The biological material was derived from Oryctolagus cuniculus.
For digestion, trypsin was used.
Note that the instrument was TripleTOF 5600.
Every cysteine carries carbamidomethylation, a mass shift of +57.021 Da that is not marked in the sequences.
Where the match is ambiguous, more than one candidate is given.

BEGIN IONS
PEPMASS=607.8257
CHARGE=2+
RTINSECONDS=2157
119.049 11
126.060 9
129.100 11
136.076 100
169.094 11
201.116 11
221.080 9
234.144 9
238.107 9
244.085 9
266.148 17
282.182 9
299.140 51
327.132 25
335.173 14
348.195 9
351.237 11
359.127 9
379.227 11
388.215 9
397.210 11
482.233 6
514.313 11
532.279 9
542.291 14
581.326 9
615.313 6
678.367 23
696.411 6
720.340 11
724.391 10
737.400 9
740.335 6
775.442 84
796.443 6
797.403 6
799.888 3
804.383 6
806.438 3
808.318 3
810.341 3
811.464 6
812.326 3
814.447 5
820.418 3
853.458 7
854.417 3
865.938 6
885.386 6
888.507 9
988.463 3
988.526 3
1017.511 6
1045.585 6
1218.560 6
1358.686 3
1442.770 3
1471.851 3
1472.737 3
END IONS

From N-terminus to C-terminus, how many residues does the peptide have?
10 residues in total.

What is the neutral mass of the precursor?
1213.637 Da [(m/z − 1.00728) × 2].

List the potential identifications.
YYIPPALYSK
P(correct): 0.98

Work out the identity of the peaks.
{"y2": 234.14, "y3": 397.21, "y5": 581.33, "y6": 678.37, "y7": 775.44, "y7^2": 388.22, "y8": 888.51, "b2": 327.13, "y1-18": 129.10, "a2": 299.14, "internal-PPA": 266.15, "internal-PPALY": 542.29, "imm(Y)": 136.08}

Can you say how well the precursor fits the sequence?
Calculation gives m/z 607.8264, hence an error of -1.2 ppm.